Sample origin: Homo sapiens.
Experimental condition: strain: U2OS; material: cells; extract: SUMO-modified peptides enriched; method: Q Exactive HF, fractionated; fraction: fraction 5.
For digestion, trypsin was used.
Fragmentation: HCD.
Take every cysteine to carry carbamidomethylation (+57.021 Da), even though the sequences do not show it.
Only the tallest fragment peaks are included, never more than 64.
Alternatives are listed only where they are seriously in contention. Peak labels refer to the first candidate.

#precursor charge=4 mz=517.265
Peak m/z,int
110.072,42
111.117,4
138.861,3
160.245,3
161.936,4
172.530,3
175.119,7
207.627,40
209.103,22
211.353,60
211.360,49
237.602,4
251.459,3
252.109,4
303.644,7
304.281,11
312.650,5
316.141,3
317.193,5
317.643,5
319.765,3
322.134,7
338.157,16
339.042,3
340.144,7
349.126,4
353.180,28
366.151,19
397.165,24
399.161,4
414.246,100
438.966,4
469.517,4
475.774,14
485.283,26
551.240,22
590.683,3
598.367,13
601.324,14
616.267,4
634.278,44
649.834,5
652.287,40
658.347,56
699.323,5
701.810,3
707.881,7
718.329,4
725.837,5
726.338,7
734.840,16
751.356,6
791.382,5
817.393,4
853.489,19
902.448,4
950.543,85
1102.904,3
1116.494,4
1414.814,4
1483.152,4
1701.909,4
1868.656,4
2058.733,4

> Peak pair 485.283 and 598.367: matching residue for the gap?
Spacing 113.084 -> leucine or isoleucine (L/I), residue mass 113.084.

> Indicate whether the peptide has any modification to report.
No reportable modification.

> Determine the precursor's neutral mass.
Take the m/z, subtract 1.00728, multiply what remains by 4, and you get 2065.031 Da.

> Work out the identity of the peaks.
414.25 = y4 | 950.54 = y10 | 658.35 = y14^2 | 634.28 = b7-18 | 110.07 = H immonium | 652.29 = b7 | 207.63 = y4^2 | 353.18 = internal PPSA | 485.28 = y5 | 397.17 = b4 | 209.10 = b2 | 551.24 = b6 | 853.49 = y9 | 366.15 = internal NGGH | 734.84 = b16^2 | 475.77 = y10^2 | 601.32 = y13^2 | 598.37 = y6 | 707.88 = y15^2 | 340.14 = b3 | 726.34 = b16-18^2 M+1 | 175.12 = y1 | 322.13 = b3-18 | 751.36 = b8 | 649.83 = y14-17^2 | 725.84 = b16-18^2 | 791.38 = b17^2 | 317.19 = y3 | 699.32 = b15^2 | 317.64 = b7-18^2 | 252.11 = internal GGH | 1116.49 = b12

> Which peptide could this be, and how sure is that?
1. HAMGPGTVNGGHPPSALAPAAR (near certain, 99%)